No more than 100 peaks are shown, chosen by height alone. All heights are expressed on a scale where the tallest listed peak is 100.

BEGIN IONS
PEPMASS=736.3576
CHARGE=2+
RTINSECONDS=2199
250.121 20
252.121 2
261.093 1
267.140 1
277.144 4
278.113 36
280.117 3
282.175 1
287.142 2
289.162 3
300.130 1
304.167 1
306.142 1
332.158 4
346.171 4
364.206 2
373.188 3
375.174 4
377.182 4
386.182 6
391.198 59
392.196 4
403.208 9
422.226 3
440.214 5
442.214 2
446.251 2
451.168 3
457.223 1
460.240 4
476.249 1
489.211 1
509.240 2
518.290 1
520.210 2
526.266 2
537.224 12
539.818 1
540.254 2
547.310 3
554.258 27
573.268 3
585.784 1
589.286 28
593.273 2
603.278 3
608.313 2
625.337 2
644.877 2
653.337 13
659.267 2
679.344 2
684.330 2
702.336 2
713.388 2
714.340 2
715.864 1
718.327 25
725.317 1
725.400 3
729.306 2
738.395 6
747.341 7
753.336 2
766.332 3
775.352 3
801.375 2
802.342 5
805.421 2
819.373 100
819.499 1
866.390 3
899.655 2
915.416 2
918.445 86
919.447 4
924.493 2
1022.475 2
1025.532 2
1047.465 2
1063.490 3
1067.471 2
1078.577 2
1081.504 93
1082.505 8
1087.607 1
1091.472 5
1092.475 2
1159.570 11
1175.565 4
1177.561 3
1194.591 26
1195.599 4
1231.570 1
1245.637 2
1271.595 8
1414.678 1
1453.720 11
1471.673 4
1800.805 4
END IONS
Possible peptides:
* NYLYVTEWNNR (99%)
Formula: C67H94N18O20
Theoretical neutral mass: 1470.6892 Da
Precursor error: +7.8 ppm
Share of listed intensity explained: 73%
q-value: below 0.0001
Measured neutral mass: 1470.701 Da
Order not shown by the fragments: N1-Y2, N10-R11
What each peak is: 289.162 -> y(2); 403.208 -> y(3); 589.286 -> y(4); 718.327 -> y(5); 819.373 -> y(6); 918.445 -> y(7); 1081.504 -> y(8); 1194.591 -> y(9); 278.113 -> b(2); 391.198 -> b(3); 554.258 -> b(4); 653.337 -> b(5); 386.182 -> y(3)-NH3; 801.375 -> y(6)-H2O; 802.342 -> y(6)-NH3; 1063.490 -> y(8)-H2O; 1177.561 -> y(9)-NH3; 373.188 -> b(3)-H2O; 866.390 -> b(7)-NH3; 250.121 -> a(2); 526.266 -> a(4); 625.337 -> a(5); 919.447 -> y(7) 13C; 1082.505 -> y(8) 13C; 1195.599 -> y(9) 13C

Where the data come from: The sample was sourced from Flavobacterium johnsoniae. Membranes pelleted by ultracentrifugation, inner membrane solubilized with N-lauroylsarcosine; FASP trypsin digestion; nanoElute2 60 min gradient, C18 25 cm column; timsTOF Pro PASEF; PEAKS label-free quantification. The sample was digested using trypsin. Recorded on timsTOF Pro.